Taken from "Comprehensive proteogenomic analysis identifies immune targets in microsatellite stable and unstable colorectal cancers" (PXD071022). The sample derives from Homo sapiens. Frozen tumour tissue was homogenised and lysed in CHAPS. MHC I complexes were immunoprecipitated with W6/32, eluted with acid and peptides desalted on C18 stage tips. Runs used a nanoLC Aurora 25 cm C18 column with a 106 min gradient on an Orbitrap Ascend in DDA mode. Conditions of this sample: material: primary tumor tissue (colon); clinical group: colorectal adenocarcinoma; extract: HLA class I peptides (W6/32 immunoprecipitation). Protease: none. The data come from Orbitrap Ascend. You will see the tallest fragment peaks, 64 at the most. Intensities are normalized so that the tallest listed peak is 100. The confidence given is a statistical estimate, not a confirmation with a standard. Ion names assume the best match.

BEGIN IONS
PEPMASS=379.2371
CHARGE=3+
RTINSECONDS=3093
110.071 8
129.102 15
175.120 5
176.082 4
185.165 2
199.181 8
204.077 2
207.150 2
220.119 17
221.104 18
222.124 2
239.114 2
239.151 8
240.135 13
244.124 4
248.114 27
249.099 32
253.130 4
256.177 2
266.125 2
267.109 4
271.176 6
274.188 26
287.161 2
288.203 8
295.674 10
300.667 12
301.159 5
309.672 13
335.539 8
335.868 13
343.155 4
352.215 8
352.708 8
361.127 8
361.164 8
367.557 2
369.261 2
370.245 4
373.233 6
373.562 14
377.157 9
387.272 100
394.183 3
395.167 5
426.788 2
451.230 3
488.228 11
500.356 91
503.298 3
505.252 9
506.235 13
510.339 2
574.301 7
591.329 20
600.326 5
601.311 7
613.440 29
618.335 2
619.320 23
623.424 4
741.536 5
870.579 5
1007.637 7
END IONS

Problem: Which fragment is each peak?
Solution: 288.20 y2 +RI, 387.27 y3 +V, 500.36 y4 +I, 613.44 y5 +L, 741.54 y6 +K, 870.58 y7 +E, 1007.64 y8 +H, 266.13 b2 +QH, 395.17 b3 +E, 271.18 y2-NH3, 369.26 y3-H2O, 370.25 y3-NH3, 426.79 y7-H2O 2+, 248.11 b2-H2O, 249.10 b2-NH3, 377.16 b3-H2O, 505.25 b4-H2O, 506.24 b4-NH3, 253.13 b4-H2O 2+, 618.34 b5-H2O, 619.32 b5-NH3, 309.67 b5-H2O 2+, 373.23 parent-H2O 3+, 373.56 parent-NH3 3+, 239.11 internal HE-CO, 256.18 internal VR, 267.11 internal HE, 110.07 imm(H)

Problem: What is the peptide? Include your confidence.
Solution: QHEKLIVRI
Conf.: 99%
Other possibilities: none in contention

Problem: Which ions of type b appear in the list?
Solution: b2 and b3.

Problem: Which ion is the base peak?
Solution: That peak, m/z 387.272, is y3: the last 3 residues (VRI), charge 1+.

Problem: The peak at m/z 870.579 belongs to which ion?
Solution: The annotation at m/z 870.579 is y7, which stands for the last 7 residues (EKLIVRI), charge 1+.